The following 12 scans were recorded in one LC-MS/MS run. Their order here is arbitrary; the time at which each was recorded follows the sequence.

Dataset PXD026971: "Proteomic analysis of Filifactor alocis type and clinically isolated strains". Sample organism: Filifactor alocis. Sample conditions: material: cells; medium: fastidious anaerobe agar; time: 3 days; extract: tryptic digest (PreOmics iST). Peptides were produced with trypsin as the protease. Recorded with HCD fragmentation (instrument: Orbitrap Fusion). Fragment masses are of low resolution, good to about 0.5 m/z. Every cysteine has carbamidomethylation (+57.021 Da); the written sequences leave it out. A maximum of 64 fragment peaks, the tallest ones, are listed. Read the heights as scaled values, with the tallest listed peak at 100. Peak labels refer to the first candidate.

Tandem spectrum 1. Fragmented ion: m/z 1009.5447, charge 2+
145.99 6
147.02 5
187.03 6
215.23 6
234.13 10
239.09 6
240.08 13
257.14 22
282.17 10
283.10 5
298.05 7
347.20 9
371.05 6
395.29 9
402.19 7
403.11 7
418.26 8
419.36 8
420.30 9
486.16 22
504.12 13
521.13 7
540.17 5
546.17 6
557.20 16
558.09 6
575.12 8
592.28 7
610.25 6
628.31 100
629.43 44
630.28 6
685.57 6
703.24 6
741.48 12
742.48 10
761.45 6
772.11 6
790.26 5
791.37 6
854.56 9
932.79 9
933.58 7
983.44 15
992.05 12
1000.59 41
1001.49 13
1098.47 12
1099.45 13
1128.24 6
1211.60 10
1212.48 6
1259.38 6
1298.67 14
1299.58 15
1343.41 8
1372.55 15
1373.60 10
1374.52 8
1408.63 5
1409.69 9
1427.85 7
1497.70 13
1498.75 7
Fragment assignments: y2 = 234.13, b2-H2O = 239.09, b2-NH3 = 240.08, b2 = 257.14, y3 = 347.20, b3-H2O = 402.19, b3-NH3 = 403.11, y4 = 418.26, b3 = 420.30, b4-NH3 = 504.12, b4 = 521.13, b5-NH3 = 575.12, b5 = 592.28, y6-H2O = 610.25, y6 = 628.31, y6 isotope = 629.43, b6-NH3 = 703.24, y7 = 741.48, b7-NH3 = 790.26, y8 = 854.56, y9 = 983.44, parent-H2O++ = 1000.59, y10 = 1098.47, y11 = 1211.60, y11 isotope = 1212.48, b11-H2O = 1259.38, y12 = 1298.67, b12-H2O = 1372.55, y13-H2O = 1408.63, y13-NH3 = 1409.69, y14 = 1497.70, y14 isotope = 1498.75
Candidates:
  QQYTAQSLDELIPLALSK (0.99)
Retention time: 97.1 min

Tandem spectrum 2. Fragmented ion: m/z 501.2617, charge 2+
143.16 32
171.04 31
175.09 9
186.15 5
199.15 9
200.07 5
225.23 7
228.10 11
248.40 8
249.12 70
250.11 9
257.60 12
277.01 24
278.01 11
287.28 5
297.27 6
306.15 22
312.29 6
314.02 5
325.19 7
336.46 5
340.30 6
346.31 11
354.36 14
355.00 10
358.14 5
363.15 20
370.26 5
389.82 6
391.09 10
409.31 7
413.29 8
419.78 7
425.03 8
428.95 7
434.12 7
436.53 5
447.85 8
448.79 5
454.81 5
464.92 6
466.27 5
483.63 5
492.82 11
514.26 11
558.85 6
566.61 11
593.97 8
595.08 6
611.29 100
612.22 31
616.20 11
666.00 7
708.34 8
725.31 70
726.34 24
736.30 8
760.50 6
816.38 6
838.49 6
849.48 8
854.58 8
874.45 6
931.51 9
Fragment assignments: y1 = 175.09, a2 = 249.12, y4++ = 257.60, b2 = 277.01, y5++ = 306.15, y6-H2O++ = 354.36, a3 = 363.15, b3 = 391.09, y3 = 413.29, y7++ = 419.78, y4 = 514.26, y5 = 611.29, y5 isotope = 612.22, y6-NH3 = 708.34, y6 = 725.31, y6 isotope = 726.34, y7 = 838.49
Candidates:
  YLNPTTHR (0.99)
Retention time: 21.6 min

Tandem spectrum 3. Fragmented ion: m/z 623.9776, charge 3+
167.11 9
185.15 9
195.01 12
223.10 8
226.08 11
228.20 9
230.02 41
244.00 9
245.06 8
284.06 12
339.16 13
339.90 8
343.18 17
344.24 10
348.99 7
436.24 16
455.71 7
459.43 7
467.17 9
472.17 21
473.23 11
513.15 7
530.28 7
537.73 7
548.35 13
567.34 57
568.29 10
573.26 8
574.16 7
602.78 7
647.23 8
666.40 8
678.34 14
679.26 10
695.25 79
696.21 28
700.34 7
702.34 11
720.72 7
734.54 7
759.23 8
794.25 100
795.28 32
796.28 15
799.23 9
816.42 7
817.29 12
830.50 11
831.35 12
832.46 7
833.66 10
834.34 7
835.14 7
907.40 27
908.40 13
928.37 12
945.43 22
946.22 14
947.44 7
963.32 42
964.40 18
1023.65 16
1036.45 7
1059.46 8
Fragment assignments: b2 = 230.02, y4++ = 284.06, b3 = 343.18, y3 = 436.24, b4 = 472.17, y4 = 567.34, y4 isotope = 568.29, b5 = 573.26, y5 = 695.25, y5 isotope = 696.21, b6-H2O = 702.34, y6 = 794.25, y6 isotope = 795.28, b7-NH3 = 817.29, b7 = 834.34, y7 = 907.40, y7 isotope = 908.40, b8 = 963.32, b8 isotope = 964.40, y8 = 1036.45, b9-NH3 = 1059.46
Candidates:
  TQLETFNEIVQMNRF (0.99)
Retention time: 90.2 min

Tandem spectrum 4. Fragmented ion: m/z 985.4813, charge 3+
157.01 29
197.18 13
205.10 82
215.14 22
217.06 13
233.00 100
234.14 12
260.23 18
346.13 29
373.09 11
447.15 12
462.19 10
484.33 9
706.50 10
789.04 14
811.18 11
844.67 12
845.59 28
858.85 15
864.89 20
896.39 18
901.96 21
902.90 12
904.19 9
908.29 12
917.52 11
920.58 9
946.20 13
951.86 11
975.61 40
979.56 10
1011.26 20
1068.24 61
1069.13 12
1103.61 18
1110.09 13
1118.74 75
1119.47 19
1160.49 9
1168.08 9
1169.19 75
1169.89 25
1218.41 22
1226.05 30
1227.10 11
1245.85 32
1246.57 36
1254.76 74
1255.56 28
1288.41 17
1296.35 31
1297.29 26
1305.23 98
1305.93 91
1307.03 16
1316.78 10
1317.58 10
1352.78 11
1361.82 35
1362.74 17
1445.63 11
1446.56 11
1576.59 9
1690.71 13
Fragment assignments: a2 = 205.10, b2-H2O = 215.14, b2 = 233.00, y2 = 260.23, b3 = 346.13, b4 = 447.15, y13++ = 789.04, y14++ or y7 = 845.59, y15++ = 901.96, y24+++ = 908.29, b17-H2O++ or b9-NH3 = 917.52, y25+++ = 951.86, y16++ = 975.61, parent-H2O+++ = 979.56, y17++ = 1011.26, y18++ = 1068.24, y9 = 1103.61, y19++ = 1118.74, y20++ = 1169.19, y21++ = 1226.05, y22++ = 1254.76, y23++ = 1305.23, y11 = 1316.78, y24-H2O++ = 1352.78, y24++ = 1361.82, y12 = 1445.63, y12 isotope = 1446.56, y13 = 1576.59
Candidates:
  TMITGNTTNAFLIMENVEEGRENELK (0.99)
Retention time: 86.9 min

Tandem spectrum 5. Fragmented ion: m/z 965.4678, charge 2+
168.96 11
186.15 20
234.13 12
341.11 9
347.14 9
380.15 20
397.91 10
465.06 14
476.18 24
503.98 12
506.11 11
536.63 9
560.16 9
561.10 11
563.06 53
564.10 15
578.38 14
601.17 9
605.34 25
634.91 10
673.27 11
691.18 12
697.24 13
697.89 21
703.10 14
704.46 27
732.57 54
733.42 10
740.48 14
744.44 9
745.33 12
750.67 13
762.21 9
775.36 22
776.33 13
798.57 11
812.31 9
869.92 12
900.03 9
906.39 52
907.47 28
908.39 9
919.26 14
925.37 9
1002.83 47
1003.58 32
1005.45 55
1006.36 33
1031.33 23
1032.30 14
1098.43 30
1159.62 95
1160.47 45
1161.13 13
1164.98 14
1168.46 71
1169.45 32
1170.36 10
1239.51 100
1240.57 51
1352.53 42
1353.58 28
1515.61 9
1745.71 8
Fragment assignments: b2-NH3 = 168.96, b2 = 186.15, y2 = 234.13, y3 = 347.14, b5-NH3 = 397.91, y4 = 476.18, b6-H2O = 560.16, b6-NH3 = 561.10, b6 = 578.38, y5 = 605.34, b7-H2O = 673.27, b7 = 691.18, y6 = 704.46, b8-H2O = 744.44, b8-NH3 = 745.33, b8 = 762.21, y7 = 775.36, y7 isotope = 776.33, y8 = 906.39, y8 isotope = 907.47, b9 = 925.37, y9 = 1005.45, y9 isotope = 1006.36, y10 = 1168.46, y10 isotope = 1169.45, y11 = 1239.51, y11 isotope = 1240.57, y12 = 1352.53, y12 isotope = 1353.58, y13 = 1515.61
Candidates:
  GQGGDYLAYVMAVEELSK (0.99)
Retention time: 100.6 min

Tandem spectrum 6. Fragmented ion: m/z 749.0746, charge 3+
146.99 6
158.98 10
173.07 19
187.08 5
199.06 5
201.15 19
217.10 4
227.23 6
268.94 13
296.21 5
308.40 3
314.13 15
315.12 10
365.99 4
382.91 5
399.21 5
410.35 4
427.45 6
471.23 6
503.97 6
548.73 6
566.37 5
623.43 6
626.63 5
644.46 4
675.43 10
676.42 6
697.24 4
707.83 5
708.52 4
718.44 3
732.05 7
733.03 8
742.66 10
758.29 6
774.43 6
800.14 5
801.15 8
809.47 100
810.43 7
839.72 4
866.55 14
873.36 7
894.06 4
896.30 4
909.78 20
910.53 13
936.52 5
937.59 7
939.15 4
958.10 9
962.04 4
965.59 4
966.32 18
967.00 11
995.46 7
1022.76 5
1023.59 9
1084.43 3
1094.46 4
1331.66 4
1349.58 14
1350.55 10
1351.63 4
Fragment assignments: y1 = 146.99, a2 = 173.07, b2 = 201.15, b3 = 314.13, y12++ or b14++ = 675.43, y15++ = 809.47, y16++ = 866.55, y17++ = 909.78, y18++ = 966.32, y8 = 995.46, y12 or b14 = 1349.58
Candidates:
  SIILSNPGNPTGVVYTKDELK (0.99)
Retention time: 66.7 min

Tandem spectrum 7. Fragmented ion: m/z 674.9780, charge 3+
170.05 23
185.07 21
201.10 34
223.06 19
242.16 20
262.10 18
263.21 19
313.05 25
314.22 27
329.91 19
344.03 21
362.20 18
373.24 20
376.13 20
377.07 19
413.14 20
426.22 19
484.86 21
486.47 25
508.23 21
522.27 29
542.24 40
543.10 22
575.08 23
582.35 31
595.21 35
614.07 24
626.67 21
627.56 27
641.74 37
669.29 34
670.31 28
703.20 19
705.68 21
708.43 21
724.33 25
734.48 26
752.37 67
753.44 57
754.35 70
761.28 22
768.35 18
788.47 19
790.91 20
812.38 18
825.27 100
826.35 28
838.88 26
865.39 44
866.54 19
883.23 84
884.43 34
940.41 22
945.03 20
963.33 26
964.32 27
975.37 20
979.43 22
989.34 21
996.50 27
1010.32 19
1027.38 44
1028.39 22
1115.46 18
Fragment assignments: a2 = 201.10, y4 = 522.27, b10++ = 542.24, y5 = 669.29, a7 = 724.33, b7 = 752.37, y6 = 768.35, y7 = 825.27, y7 isotope = 826.35, b16++ or b8-H2O = 865.39, y8 = 940.41, b9 = 996.50, y9 = 1027.38, y9 isotope = 1028.39
Candidates:
  DLGIHSEMISDGVM[Oxidation]DLM[Oxidation]K (0.99)
Retention time: 75.7 min

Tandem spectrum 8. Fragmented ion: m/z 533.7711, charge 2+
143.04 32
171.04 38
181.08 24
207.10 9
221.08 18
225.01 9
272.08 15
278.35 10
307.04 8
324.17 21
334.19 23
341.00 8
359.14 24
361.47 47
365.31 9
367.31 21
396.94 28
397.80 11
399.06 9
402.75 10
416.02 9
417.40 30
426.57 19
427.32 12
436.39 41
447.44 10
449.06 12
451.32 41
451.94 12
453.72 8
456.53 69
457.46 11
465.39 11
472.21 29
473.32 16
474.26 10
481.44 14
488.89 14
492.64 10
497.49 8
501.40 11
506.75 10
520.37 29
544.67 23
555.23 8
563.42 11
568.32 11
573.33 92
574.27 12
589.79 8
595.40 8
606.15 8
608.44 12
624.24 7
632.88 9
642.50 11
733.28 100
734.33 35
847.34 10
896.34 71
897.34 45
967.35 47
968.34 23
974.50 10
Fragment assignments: a2 = 143.04, b2 = 171.04, y2 = 272.08, b3 = 334.19, y3-H2O = 341.00, y3 = 359.14, y6++ = 367.31, y4 = 472.21, y5-H2O = 555.23, y5 = 573.33, y5 isotope = 574.27, y6 = 733.28, y6 isotope = 734.33, y7 = 896.34, y7 isotope = 897.34, y8 = 967.35, y8 isotope = 968.34
Candidates:
  VAYCTLSPR (0.99)
Retention time: 42.2 min

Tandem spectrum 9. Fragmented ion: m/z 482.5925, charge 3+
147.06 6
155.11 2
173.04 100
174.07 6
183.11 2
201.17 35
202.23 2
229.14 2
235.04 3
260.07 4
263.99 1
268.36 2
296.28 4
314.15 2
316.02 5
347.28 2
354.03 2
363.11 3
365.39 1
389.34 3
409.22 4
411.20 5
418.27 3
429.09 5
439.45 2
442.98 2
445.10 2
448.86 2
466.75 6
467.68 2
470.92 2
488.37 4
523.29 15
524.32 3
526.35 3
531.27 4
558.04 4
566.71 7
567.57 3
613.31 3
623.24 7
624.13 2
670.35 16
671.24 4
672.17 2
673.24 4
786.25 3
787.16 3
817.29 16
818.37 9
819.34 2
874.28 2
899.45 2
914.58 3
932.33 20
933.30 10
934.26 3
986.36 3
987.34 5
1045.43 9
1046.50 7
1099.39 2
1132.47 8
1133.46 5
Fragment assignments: y1 = 147.06, a2 = 173.04, b2 or b4++ = 201.17, y2 = 260.07, b3 = 314.15, y7++ = 409.22, y8++ = 466.75, y9++ = 523.29, y4 = 526.35, y10++ = 566.71, y5 = 613.31, y11++ = 623.24, y6 = 670.35, y6 isotope = 671.24, y7 = 817.29, y7 isotope = 818.37, y8 = 932.33, y8 isotope = 933.30, y9 = 1045.43, y9 isotope = 1046.50, y10 = 1132.47, y10 isotope = 1133.46
Candidates:
  TVLSLDFGSHEIK (0.99)
Retention time: 66.3 min

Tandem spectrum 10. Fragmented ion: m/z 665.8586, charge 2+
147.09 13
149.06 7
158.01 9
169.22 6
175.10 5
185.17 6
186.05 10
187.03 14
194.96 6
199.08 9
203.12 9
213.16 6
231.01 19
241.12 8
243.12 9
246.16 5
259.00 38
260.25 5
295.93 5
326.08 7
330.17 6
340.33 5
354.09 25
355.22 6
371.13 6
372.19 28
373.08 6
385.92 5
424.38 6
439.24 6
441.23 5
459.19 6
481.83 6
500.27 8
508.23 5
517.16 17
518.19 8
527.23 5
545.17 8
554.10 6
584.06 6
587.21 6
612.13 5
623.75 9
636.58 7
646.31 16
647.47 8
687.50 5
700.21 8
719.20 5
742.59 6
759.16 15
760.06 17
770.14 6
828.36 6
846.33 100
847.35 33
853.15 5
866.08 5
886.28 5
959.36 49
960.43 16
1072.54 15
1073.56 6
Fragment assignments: y1 = 147.09, a2 = 231.01, b2-H2O = 241.12, y2-NH3 = 243.12, b2 = 259.00, b3-H2O = 354.09, b3-H2O isotope = 355.22, b3 = 372.19, b3 isotope = 373.08, y4-NH3 = 500.27, y4 = 517.16, y4 isotope = 518.19, b5-H2O = 554.10, y5 = 646.31, y5 isotope = 647.47, y6 = 759.16, y7-H2O = 828.36, y7 = 846.33, y7 isotope = 847.35, y8 = 959.36, y8 isotope = 960.43, y9 = 1072.54, y9 isotope = 1073.56
Candidates:
  EEIISLEEQLK (0.99)
Retention time: 72.0 min

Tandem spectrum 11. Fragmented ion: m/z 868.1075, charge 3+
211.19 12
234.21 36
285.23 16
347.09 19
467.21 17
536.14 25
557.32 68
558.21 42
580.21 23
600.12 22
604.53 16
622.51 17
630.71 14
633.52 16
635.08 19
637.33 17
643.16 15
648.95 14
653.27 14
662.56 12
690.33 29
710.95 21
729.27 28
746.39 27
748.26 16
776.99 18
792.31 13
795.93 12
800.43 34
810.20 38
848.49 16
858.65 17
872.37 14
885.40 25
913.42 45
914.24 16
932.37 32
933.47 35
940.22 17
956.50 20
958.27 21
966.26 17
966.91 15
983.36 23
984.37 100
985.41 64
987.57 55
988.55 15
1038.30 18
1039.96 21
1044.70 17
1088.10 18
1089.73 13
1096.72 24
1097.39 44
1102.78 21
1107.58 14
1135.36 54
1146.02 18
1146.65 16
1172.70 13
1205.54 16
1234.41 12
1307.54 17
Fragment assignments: y2 = 234.21, y3 = 347.09, y5 = 557.32, b5 = 600.12, b13++ = 648.95, b14-H2O++ = 690.33, b6 = 729.27, b7 = 800.43, y16++ = 810.20, y8 = 872.37, a8 = 885.40, b8 = 913.42, b8 isotope = 914.24, a9 = 956.50, b19++ = 966.91, b9 = 984.37, b9 isotope = 985.41, y9 = 987.57, y9 isotope = 988.55, y22++ = 1135.36, y11 = 1205.54
Candidates:
  YIGHEEAIAPSGATAM[Oxidation]DTTLPIISK (0.99)
Retention time: 69.3 min

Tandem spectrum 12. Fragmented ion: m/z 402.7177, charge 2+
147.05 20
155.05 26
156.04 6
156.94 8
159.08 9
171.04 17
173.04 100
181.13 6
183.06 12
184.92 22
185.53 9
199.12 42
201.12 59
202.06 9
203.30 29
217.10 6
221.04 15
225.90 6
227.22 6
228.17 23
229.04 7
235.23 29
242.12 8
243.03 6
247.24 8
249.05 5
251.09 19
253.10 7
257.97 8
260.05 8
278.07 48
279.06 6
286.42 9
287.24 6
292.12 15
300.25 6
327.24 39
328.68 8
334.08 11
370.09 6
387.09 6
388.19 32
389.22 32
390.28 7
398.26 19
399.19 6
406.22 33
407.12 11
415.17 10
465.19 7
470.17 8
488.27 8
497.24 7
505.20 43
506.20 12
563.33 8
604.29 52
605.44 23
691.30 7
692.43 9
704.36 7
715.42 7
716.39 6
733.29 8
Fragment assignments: y1 = 147.05, a2 = 173.04, b2-H2O = 183.06, b2 = 201.12, y4++ = 253.10, y2-H2O = 260.05, y2 = 278.07, b3 = 300.25, y3-H2O = 388.19, b4 = 399.19, y3 = 406.22, y3 isotope = 407.12, y4-NH3 = 488.27, y4 = 505.20, y4 isotope = 506.20, y5 = 604.29, y5 isotope = 605.44, y6-H2O = 715.42, y6 = 733.29
Candidates:
  AEVVQMK (0.99)
Retention time: 27.0 min